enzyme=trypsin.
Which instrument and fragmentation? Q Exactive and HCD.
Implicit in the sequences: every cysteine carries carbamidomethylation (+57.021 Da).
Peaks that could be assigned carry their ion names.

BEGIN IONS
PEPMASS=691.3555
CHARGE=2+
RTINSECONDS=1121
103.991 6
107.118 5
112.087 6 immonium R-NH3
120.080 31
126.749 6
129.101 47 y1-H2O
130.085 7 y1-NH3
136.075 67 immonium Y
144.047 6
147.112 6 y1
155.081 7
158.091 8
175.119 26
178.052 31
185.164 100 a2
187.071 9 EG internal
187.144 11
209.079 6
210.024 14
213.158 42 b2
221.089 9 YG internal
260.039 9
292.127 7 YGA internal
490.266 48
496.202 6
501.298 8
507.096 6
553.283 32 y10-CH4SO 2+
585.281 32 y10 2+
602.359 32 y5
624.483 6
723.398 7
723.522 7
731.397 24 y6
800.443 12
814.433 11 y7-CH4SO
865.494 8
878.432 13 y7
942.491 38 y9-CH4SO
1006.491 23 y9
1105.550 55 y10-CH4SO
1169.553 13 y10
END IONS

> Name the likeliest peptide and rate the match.
IVYGAM[+15.9949]EGLREK
Est. probability: 0.99

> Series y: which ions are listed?
y1, y5, y6, y7, y9 and y10.

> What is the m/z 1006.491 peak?
It is y9 at m/z 1006.491: the last 9 residues (GAMEGLREK), charge 1+.

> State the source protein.
Small ribosomal subunit protein uS7 (rspG, Q9L0K4), residues 42 to 53.

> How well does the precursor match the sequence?
m/z calculated: 691.3608. Resulting error: -7.7 ppm.